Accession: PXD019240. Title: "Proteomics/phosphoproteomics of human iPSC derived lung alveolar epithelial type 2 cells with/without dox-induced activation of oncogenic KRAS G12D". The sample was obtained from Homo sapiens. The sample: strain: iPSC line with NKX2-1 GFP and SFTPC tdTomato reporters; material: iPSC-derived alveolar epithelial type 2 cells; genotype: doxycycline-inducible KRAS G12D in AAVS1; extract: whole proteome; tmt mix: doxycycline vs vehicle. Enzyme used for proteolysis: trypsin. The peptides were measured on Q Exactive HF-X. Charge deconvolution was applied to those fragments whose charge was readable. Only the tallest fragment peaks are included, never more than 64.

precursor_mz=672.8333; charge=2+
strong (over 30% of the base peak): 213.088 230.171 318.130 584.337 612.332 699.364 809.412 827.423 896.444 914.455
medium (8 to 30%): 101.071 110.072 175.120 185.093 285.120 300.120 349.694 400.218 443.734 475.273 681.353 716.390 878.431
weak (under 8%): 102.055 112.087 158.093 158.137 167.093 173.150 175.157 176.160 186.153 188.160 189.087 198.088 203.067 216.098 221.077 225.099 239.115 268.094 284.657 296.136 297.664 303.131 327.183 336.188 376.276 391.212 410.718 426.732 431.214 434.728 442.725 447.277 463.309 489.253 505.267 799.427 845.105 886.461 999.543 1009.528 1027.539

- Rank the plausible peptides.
  - (+229.16)-SGTHSQSLPDS (0.99)

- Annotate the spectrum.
  896.444 → b7-18
612.332 → b4
914.455 → b7
230.171 → whole tag
699.364 → b5
318.130 → y3
827.423 → b6
809.412 → b6-18
213.088 → int PD
584.337 → a4
475.273 → b3
110.072 → immonium H
681.353 → b5-18
185.093 → int PD-28
101.071 → immonium Q
300.120 → y3-18
285.120 → int SQS-18
999.543 → a8
216.098 → int SQ
221.077 → y2
886.461 → a7
198.088 → int SQ-18
505.267 → b8-18^2+
296.136 → int GTH
303.131 → int SQS
239.115 → int TH
799.427 → a6
1027.539 → b8
447.277 → a3
203.067 → y2-18
1009.528 → b8-18
225.099 → int HS
431.214 → y4

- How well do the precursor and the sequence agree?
  Error 0.0 ppm vs. calculated m/z 672.8333.

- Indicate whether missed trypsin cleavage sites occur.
  No missed sites.

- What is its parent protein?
  Mediator of RNA polymerase II transcription subunit 21 (MED21, Q13503), residues 134 to 144.

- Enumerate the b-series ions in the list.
  b3, b4, b5, b6, b7 and b8.